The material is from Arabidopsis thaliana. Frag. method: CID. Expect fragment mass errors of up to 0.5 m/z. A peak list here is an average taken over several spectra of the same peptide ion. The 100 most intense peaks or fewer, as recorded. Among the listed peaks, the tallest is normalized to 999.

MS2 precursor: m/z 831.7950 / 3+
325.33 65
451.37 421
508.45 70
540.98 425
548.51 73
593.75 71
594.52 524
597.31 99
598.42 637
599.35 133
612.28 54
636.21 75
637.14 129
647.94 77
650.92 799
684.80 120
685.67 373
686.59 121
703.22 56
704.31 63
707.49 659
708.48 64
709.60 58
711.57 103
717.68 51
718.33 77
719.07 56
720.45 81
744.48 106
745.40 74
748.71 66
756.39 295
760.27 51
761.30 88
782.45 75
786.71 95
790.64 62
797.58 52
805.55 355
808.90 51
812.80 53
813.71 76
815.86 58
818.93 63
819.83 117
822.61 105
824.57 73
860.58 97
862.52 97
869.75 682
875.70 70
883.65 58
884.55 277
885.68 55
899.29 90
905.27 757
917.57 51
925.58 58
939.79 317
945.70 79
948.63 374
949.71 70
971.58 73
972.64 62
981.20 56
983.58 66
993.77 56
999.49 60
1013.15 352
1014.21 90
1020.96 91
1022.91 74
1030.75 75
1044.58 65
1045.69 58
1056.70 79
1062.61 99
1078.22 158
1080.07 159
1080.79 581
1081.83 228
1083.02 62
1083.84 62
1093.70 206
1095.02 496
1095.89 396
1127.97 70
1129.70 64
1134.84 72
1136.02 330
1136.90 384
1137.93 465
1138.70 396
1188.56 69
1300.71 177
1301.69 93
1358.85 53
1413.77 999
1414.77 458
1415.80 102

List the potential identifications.
(+304.21)-LAM(+15.99)QEFM(+15.99)ILPVGAASFK(+304.21) (confidence 99%)

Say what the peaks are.
1413.77 → b9
650.92 → b8^2+
905.27 → b14^2+
869.75 → b13^2+
707.49 → b9^2+
598.42 → y2
1080.79 → y8
594.52 → b7^2+
1414.77 → b9 isotope
540.98 → y8^2+
451.37 → y1
948.63 → b15^2+
805.55 → b11^2+
1013.15 → b16-H2O^2+
939.79 → b15-H2O^2+
756.39 → y4
884.55 → y6
1081.83 → y8 isotope
1300.71 → b8
599.35 → y2 isotope
1062.61 → y8-H2O
597.31 → y9^2+
860.58 → b13-H2O^2+
1301.69 → b8 isotope
983.58 → y7
885.68 → y6 isotope

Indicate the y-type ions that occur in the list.
y1, y2, y4, y6, y7, y8 and y9.

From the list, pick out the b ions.
b7, b8, b9, b11, b13, b14 and b15.

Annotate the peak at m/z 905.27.
The ion observed at m/z 905.27 is b14^2+. It represents the first 14 residues (LAMQEFMILPVGAA), charge 2+.